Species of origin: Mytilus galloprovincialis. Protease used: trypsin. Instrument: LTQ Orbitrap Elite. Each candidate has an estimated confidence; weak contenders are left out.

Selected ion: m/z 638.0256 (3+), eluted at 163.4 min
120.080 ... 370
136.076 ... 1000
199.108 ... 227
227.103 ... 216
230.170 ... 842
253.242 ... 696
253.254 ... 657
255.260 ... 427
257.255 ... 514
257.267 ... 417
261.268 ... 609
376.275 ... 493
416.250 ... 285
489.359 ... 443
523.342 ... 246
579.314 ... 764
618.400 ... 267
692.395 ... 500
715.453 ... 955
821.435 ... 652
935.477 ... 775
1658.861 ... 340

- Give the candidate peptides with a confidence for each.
  [+229.1629]-WYLENVYPELK[+229.1629]
Certainty: 99%

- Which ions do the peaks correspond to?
  136.076 immonium Y; 199.108 internal PE-CO; 227.103 internal PE; 230.170 whole tag; 376.275 y1; 416.250 b1; 489.359 y2; 579.314 b2; 618.400 y3; 692.395 b3; 715.453 y4; 821.435 b4; 935.477 b5